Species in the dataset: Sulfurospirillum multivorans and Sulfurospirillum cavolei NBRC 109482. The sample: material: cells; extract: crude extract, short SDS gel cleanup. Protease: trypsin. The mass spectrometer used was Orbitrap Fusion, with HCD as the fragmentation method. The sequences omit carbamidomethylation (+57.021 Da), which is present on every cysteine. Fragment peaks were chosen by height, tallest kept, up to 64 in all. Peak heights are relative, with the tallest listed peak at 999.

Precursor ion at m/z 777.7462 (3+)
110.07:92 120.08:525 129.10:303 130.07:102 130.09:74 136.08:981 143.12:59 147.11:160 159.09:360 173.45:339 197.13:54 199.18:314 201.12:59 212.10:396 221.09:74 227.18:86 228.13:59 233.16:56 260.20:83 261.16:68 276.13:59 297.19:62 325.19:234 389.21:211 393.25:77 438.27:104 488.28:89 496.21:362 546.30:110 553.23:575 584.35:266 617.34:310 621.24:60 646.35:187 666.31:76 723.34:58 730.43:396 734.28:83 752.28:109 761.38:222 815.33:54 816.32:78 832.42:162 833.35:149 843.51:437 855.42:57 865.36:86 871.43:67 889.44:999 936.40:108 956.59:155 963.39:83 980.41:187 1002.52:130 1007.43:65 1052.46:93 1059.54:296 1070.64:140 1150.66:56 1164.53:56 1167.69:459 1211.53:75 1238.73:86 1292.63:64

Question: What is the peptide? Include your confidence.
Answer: ASNSDQMVFLAPNILIANWVK
Estimated probability: 0.99
Alternatives: none

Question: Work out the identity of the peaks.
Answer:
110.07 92 unknown
120.08 525 immonium F
129.10 303 y1-H2O
130.07 102 unknown
130.09 74 y1-NH3
136.08 981 unknown
143.12 59 unknown
147.11 160 y1
159.09 360 immonium W
173.45 339 unknown
197.13 54 unknown
199.18 314 unknown
201.12 59 unknown
212.10 396 unknown
221.09 74 unknown
227.18 86 unknown
228.13 59 unknown
233.16 56 unknown
260.20 83 unknown
261.16 68 unknown
276.13 59 unknown
297.19 62 unknown
325.19 234 PNI internal
389.21 211 unknown
393.25 77 unknown
438.27 104 PNIL internal
488.28 89 unknown
496.21 362 unknown
546.30 110 y4
553.23 575 unknown
584.35 266 y10^2
617.34 310 y5
621.24 60 unknown
646.35 187 unknown
666.31 76 unknown
723.34 58 unknown
730.43 396 y6
734.28 83 b7
752.28 109 unknown
761.38 222 unknown
815.33 54 b8-H2O
816.32 78 b8-NH3
832.42 162 unknown
833.35 149 b8
843.51 437 y7
855.42 57 unknown
865.36 86 unknown
871.43 67 unknown
889.44 999 unknown
936.40 108 unknown
956.59 155 y8
963.39 83 b9-NH3
980.41 187 b9
1002.52 130 unknown
1007.43 65 unknown
1052.46 93 unknown
1059.54 296 unknown
1070.64 140 y9
1150.66 56 y10-NH3
1164.53 56 b11
1167.69 459 y10
1211.53 75 unknown
1238.73 86 y11
1292.63 64 unknown

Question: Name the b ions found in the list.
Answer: b7, b8, b9 and b11.

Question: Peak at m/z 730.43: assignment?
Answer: m/z 730.43 is y6: the last 6 residues (IANWVK), charge 1+.

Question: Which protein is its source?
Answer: Chromosomal replication initiator protein DnaA (dnaA, A0AA86DY47, Sulfurospirillum multivorans), residues 32 to 52.